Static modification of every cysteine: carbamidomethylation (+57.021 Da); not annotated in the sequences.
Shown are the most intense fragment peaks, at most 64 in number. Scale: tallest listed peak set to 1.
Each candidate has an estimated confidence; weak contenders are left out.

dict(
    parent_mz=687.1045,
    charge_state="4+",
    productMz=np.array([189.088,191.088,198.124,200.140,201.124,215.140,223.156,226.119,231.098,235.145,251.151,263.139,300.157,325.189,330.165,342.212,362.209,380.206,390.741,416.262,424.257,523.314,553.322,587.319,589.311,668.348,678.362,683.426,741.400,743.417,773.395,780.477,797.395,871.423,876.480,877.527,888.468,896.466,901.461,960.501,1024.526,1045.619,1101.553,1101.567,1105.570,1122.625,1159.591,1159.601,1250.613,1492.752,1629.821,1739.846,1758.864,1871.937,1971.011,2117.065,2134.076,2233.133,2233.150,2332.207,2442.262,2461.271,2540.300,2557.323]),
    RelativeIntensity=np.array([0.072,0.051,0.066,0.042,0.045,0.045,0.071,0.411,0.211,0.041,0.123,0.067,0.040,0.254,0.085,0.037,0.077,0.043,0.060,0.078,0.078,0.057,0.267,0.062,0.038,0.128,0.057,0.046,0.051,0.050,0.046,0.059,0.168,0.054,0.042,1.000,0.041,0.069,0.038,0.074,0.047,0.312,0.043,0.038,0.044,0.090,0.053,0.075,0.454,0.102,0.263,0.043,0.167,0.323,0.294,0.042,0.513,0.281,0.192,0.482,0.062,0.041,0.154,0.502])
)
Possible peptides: {"STPQVVYVIEHNKPEQVEDHGALR": "99%"}
PTMs: none
Chemical formula: C120H189N35O39
Mass error: +0.3 ppm
Protein match: Uncharacterized protein (SRIMR7_24330, A0ABY3ZA07)
Neutral mass: 2744.389 Da
Interpreted peaks:
* 2134.08 = y18
* 2557.32 = y22
* 2332.21 = y20
* 1250.61 = y11
* 226.12 = int(PQ)
* 1871.94 = y16
* 1971.01 = y17
* 2233.13 = y19
* 553.32 = y5
* 1629.82 = y14
* 325.19 = int(PQV)
* 797.40 = y7
* 1758.86 = y15
* 2540.30 = y22-17
* 668.35 = y6
* 1492.75 = y13
* 424.26 = int(PQVV)
* 416.26 = y4
* 362.21 = int(VVY)
* 189.09 = b2
* 896.47 = y8
* 263.14 = int(VY)
* 198.12 = int(PQ-28)
* 2442.26 = y21-18
* 587.32 = int(PQVVY)
* 871.42 = y15-17(2+)
* 1024.53 = y9
* 380.21 = int(HNK)
* 2117.07 = y18-17
* 235.15 = int(VY-28)
* 342.21 = y3-17

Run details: The sample comes from Streptomyces rimosus subsp. rimosus. Sample conditions: material: cells. Proteins were digested with trypsin. Tandem mass spectra were obtained on Q Exactive HF. Fragments with a clear isotope pattern were recalculated as singly charged ions.